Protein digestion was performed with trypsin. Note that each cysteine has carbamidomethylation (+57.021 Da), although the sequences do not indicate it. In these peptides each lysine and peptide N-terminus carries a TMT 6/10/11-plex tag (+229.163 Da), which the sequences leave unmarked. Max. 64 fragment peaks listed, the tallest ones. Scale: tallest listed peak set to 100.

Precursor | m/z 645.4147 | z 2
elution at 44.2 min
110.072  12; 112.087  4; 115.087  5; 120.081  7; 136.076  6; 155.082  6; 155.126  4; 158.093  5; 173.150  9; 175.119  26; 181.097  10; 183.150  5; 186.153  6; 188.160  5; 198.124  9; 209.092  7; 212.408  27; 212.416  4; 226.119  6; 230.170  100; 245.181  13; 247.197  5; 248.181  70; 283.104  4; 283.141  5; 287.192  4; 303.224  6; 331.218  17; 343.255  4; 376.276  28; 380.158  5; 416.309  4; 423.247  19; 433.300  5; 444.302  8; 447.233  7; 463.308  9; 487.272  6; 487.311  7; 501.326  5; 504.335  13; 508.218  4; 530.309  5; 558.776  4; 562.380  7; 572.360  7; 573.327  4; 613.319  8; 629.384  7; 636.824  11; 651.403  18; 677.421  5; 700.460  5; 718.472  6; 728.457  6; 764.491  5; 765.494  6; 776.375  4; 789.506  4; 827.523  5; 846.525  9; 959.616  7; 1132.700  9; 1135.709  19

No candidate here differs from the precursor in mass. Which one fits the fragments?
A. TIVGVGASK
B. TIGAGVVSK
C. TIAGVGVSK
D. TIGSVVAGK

B; TIGAGVVSK. Matched b and y ions per candidate: 7 for A, 14 for B, 11 for C and 9 for D.

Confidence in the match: 99%
Fragment ions: {"cleaved tag": 230.170, "a(1)": 303.224, "b(1)": 331.218, "y(1)": 376.276, "a(2)": 416.309, "b(2)": 444.302, "y(2)": 463.308, "b(3)": 501.326, "y(3)": 562.380, "b(4)": 572.360, "b(5)": 629.384, "y(5)-H2O": 700.460, "y(5)": 718.472, "b(6)": 728.457, "y(6)": 789.506, "b(7)": 827.523, "y(7)": 846.525, "y(8)": 959.616}